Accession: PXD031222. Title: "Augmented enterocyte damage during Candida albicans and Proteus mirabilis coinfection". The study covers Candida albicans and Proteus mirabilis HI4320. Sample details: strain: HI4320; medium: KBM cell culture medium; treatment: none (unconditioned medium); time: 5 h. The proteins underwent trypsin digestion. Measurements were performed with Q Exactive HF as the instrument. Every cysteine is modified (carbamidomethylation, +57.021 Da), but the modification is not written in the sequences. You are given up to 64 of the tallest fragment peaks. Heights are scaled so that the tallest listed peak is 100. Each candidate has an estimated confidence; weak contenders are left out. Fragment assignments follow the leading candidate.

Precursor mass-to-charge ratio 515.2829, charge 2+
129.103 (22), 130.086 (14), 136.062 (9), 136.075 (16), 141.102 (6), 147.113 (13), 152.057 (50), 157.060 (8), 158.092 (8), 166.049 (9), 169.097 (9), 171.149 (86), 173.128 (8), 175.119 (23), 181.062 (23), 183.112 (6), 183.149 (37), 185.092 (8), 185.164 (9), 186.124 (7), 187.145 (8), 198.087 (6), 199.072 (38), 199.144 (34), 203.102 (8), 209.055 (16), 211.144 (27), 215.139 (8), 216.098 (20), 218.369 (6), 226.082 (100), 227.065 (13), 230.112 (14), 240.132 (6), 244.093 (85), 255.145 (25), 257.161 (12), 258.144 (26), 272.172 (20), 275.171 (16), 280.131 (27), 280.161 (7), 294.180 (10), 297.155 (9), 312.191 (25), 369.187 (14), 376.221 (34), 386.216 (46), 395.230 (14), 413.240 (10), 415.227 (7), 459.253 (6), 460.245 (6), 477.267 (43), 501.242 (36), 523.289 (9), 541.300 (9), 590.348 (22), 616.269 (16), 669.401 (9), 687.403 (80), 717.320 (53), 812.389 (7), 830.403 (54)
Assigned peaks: [(147.113, "y1"), (275.171, "y2"), (376.221, "y3"), (477.267, "y4"), (590.348, "y5"), (687.403, "y6"), (244.093, "b2"), (129.103, "y1-H2O"), (130.086, "y1-NH3"), (257.161, "y2-H2O"), (258.144, "y2-NH3"), (459.253, "y4-H2O"), (460.245, "y4-NH3"), (226.082, "b2-H2O"), (227.065, "b2-NH3"), (216.098, "a2"), (294.180, "internal-PLT-H2O"), (312.191, "internal-PLT"), (413.240, "internal-PLTT"), (541.300, "internal-PLTTQ")]
Match: ENVPLTTQK 99%
Chemical formula: C44H76N12O16; Monoisotopic mass: 1028.5502 Da; Precursor mass error: +1.0 ppm; Intensity explained: 40%; Cleavages seen: 7 of 8; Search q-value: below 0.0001; From protein: serine-type D-Ala-D-Ala carboxypeptidase (dacC, B4ET08); Location: 293-301; Species: Proteus mirabilis; Neutral mass: 1028.551 Da